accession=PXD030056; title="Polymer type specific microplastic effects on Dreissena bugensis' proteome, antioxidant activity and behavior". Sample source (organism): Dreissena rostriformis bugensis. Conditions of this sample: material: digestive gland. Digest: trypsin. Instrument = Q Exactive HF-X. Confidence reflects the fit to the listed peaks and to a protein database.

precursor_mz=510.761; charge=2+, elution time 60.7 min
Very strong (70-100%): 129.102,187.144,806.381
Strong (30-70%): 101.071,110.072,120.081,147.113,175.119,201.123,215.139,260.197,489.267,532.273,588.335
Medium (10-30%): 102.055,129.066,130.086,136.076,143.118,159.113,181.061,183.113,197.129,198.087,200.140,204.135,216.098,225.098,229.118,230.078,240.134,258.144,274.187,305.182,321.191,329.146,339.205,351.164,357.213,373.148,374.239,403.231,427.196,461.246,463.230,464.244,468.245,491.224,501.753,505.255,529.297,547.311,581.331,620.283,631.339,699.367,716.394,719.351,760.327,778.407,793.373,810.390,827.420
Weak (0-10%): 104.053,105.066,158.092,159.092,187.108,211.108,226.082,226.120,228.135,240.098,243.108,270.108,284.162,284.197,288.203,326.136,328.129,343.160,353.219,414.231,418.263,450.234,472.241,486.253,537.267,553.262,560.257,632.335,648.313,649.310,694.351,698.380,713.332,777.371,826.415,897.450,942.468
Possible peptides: {"AGVDFQDIR": 0.75}
Assignments:
mz,ion
101.071,a2
120.081,Imm-F
129.066,b2
158.092,y1-NH3
175.119,y1
200.140,a3
228.135,b3
288.203,y2
343.160,b4
403.231,y3
501.753,p-H2O^2